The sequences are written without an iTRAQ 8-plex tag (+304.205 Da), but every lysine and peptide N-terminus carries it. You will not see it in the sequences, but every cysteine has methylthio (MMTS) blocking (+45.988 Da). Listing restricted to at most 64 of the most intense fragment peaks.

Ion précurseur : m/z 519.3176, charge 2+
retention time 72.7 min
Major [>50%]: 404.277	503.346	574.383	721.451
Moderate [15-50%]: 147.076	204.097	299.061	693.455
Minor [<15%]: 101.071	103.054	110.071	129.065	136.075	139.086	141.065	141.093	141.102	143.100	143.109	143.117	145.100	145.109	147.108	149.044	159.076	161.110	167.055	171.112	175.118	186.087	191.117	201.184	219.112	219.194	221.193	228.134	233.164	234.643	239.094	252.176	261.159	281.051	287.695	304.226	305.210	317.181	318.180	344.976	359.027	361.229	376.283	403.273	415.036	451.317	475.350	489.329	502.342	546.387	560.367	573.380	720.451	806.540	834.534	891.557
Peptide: VVAFIGGA
Match confidence: 99%
Precursor error: -1.7 ppm | Share of listed intensity explained: 73% | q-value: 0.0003 | Protein: Alpha/beta hydrolase fold-3 domain-containing protein (CFC21_071959, A0A9R1KTM9) | Protein positions: 204-211
Fragment matches: [(147.076, "y2"), (204.097, "y3"), (317.181, "y4"), (404.277, "b1"), (503.346, "b2"), (574.383, "b3"), (721.451, "b4"), (834.534, "b5"), (891.557, "b6"), (129.065, "y2-H2O"), (186.087, "y3-H2O"), (376.283, "a1"), (475.350, "a2"), (546.387, "a3"), (693.455, "a4"), (806.540, "a5"), (143.117, "VA-CO internal"), (171.112, "VA internal"), (191.117, "AF-CO internal"), (219.112, "AF internal"), (228.134, "IGG internal"), (233.164, "FI-CO internal"), (261.159, "FI internal"), (318.180, "VAF internal"), (305.210, "tag ion")]

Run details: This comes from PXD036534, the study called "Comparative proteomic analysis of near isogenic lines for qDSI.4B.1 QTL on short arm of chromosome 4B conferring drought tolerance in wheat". Sample origin: Triticum aestivum. Flag leaf protein extracted in SDS buffer, chloroform/methanol precipitated, trypsin digested, reduced/alkylated (TCEP/MMTS), iTRAQ 8-plex labelled and pooled; high-pH C18 fractionation into 12 fractions; nanoLC C18 on Q Exactive HF, data-dependent MS/MS. The sample: strain: near-isogenic line pair qDSI.4B.1-8; material: flag leaf; time: 7 days after anthesis; fraction: 8. Digestion was done with trypsin. Data acquired on Q Exactive HF.